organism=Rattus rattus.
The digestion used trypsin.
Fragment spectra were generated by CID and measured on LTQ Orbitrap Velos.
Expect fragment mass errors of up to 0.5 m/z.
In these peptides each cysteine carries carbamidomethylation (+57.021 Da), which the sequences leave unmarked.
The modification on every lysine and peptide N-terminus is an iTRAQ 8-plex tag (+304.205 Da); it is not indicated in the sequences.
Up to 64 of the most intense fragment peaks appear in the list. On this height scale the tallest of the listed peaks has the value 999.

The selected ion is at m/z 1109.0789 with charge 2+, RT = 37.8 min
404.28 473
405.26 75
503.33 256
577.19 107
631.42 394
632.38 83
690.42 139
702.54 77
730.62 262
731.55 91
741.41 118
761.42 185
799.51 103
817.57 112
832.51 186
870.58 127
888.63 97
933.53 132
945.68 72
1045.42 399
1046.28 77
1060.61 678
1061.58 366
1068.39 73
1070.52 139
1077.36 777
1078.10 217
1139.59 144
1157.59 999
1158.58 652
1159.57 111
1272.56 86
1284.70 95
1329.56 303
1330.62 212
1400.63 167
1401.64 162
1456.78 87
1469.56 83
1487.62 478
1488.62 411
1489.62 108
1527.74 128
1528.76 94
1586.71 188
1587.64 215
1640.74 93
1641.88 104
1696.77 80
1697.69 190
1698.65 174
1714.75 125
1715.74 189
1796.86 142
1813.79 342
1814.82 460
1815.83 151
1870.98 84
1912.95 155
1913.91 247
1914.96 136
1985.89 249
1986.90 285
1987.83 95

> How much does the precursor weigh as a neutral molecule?
The calculation (m/z − 1.00728) × 2 returns 2216.143 Da.

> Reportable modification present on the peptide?
None to report.

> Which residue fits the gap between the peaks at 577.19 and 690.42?
Gap of 113.23 observed, consistent with residue mass 113.08 for leucine or isoleucine (L/I).

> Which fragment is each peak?
b1 at 404.28, b1 13C at 405.26, b2 at 503.33, y5 at 577.19, b3 at 631.42, b3 13C at 632.38, y6 at 690.42, a4 at 702.54, b4 at 730.62, b4 13C at 731.55, y7 at 761.42, b5-H2O at 799.51, b5 at 817.57, y8 at 832.51, b6-H2O at 870.58, b6 at 888.63, y9 at 933.53, b7 at 945.68, b8 at 1060.61, b8 13C at 1061.58, y10 at 1070.52, y11-H2O at 1139.59, y11 at 1157.59, y11 13C at 1158.58, y12 at 1272.56, b10 at 1284.70, y13 at 1329.56, y13 13C at 1330.62, y14 at 1400.63, y14 13C at 1401.64, b12 at 1456.78, y15-H2O at 1469.56, y15 at 1487.62, y15 13C at 1488.62, b13 at 1527.74, b13 13C at 1528.76, y16 at 1586.71, y16 13C at 1587.64, b14 at 1640.74, b14 13C at 1641.88, y17-H2O at 1696.77, y17-NH3 at 1697.69, y17-NH3 13C at 1698.65, y17 at 1714.75, y18-NH3 at 1796.86, y18 at 1813.79, y18 13C at 1814.82, b16 at 1870.98, b17 at 1985.89, b17 13C at 1986.90

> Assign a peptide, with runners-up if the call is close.
VVQVSAGDSHTAALTEDGR
ID confidence: good

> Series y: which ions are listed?
y5, y6, y7, y8, y9, y10, y11, y12, y13, y14, y15, y16, y17 and y18.

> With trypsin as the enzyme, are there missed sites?
The peptide contains none.